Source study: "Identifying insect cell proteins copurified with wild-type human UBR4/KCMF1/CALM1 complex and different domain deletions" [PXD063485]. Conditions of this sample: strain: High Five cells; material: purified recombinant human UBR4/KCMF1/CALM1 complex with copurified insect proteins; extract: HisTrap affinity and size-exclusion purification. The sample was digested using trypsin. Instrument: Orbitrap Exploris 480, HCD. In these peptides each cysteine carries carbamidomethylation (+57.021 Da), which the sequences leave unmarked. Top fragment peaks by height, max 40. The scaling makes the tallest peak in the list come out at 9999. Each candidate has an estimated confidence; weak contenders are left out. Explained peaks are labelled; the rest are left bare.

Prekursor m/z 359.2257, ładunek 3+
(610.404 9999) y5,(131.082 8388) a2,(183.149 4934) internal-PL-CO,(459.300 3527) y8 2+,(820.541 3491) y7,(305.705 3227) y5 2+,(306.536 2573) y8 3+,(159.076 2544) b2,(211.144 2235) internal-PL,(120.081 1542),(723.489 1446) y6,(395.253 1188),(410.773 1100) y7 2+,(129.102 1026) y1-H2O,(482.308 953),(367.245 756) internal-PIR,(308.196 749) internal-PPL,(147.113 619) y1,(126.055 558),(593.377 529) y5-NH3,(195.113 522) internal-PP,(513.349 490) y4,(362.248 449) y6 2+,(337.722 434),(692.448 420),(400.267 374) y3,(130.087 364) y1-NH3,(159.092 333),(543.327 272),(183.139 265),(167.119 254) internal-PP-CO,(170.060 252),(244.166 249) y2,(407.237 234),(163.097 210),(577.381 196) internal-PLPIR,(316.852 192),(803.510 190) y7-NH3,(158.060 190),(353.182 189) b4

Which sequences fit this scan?
SAPPLPIRPK [99%]